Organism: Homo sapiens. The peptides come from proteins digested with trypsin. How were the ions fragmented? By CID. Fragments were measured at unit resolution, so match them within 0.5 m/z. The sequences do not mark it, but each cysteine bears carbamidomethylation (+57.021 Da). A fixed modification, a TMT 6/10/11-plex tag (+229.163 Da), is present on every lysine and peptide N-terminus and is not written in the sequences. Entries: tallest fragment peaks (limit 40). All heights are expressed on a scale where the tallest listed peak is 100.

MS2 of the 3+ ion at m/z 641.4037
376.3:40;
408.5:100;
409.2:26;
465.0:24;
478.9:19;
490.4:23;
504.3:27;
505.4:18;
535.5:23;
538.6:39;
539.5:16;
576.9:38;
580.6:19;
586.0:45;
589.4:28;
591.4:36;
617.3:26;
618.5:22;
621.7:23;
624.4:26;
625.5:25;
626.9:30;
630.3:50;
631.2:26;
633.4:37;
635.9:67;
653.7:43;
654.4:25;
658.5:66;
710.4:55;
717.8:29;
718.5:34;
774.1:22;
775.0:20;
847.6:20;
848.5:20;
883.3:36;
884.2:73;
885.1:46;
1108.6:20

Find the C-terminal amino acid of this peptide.
Lysine (K).

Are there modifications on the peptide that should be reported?
No modifications to list.

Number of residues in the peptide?
10 residues in total.

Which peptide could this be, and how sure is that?
LKDLFTELQK
Conf.: 98%

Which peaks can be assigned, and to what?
{"376.3": "y1", "408.5": "b3++", "465.0": "b4++", "504.3": "y2", "538.6": "b5++", "617.3": "y3", "653.7": "b7++", "710.4": "b8++", "774.1": "b9++", "847.6": "y5"}